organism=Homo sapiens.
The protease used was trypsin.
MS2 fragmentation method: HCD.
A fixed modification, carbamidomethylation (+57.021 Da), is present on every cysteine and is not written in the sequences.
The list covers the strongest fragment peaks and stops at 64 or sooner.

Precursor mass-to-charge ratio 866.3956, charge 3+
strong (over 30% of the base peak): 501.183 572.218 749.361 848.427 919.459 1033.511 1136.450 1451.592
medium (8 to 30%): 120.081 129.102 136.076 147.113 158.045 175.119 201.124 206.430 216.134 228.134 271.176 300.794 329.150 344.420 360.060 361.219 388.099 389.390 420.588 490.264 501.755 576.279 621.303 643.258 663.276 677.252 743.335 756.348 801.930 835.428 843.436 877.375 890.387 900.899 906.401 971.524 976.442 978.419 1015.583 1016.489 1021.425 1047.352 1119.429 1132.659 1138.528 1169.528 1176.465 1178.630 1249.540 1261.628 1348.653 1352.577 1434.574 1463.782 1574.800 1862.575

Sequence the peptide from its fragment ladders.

Converting the precursor at m/z 866.3956 (3+) to neutral mass gives 2596.165 Da.

The y-ion series, read from the C-terminus, with a start of 19.018 (water plus a proton):
y1 175.119: +156.101 = R
y3 361.219: +186.100 = a gap, perhaps S + V
y4 490.264: +129.045 = E
y5 621.303: +131.039 = M
y6 749.361: +128.058 = Q
y7 848.427: +99.066 = V
y8 919.459: +71.032 = A
y9 1033.511: +114.052 = N
y11 1261.628: +228.117 = a gap, perhaps D + L/I, or E + V
y12 1348.653: +87.025 = S
Beyond the last y ion, up to the whole peptide (MH+): 1248.52 = a stretch that the mass alone does not identify

The b ladder begins at 1.007 (a proton) and is read from the N-terminus:
b? 743.335: +742.328 = a stretch that the mass alone does not identify
b? 906.401: +163.066 = Y
b? 1021.425: +115.024 = D
b? 1136.450: +115.025 = D
b? 1249.540: +113.090 = L/I
b? 1451.592: +202.052 = a gap, perhaps D + S

Between the cleavages of b 1451.592 and y 1261.628, by the precursor mass: 115.04 = D
Between the cleavages of b 1451.592 and y 1033.511, by the precursor mass: 113.08 = L/I

From these steps alone: [gap 742.328]YDDLSDLNAVQME[gap 186.100]R. Read L as L or I.

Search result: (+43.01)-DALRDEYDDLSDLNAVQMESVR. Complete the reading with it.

Gap 742.328 -> (+43.01)-DALRDE (742.325)
Gap 186.100 -> SV (186.100)
Peptide mass: 2596.171 Da (calculated).

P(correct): 99%
Fragment ions:
175.119: y(1)
361.219: y(3)
490.264: y(4)
621.303: y(5)
749.361: y(6)
848.427: y(7)
919.459: y(8)
1033.511: y(9)
1261.628: y(11)
1348.653: y(12)
743.335: b(6)
906.401: b(7)
1021.425: b(8)
1136.450: b(9)
1249.540: b(10)
1451.592: b(12)
1016.489: y(9)-NH3
1119.429: b(9)-NH3
1434.574: b(12)-NH3
201.124: internal-LS
228.134: internal-LN
136.076: immonium Y